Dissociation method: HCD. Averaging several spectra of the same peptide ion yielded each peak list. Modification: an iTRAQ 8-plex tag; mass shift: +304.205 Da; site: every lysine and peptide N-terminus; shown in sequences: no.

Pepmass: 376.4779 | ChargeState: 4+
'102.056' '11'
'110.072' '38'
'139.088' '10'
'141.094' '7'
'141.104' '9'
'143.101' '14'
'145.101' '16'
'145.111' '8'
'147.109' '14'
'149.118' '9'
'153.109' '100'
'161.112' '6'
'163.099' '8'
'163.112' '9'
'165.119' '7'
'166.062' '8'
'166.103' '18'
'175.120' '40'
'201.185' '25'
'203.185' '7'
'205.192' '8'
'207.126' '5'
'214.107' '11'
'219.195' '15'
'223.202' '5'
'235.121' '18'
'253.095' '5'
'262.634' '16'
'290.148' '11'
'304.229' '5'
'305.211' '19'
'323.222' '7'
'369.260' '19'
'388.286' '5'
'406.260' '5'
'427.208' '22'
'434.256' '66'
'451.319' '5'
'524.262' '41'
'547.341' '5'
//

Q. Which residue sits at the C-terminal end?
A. The residue is arginine (R).

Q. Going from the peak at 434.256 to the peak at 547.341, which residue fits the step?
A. Difference 113.085, in line with leucine or isoleucine (L/I) (residue mass 113.084).

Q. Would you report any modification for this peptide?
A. No, none.

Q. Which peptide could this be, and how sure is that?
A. ELKPHDR, probability 0.99

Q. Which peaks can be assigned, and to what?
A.
175.120  y_1
290.148  y_2
427.208  y_3
214.107  y_3++
524.262  y_4
262.634  y_4++
434.256  b_1
547.341  b_2
406.260  a_1
102.056  imm. E
110.072  imm. H
305.211  tag ion

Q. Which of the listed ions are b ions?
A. b1 and b2.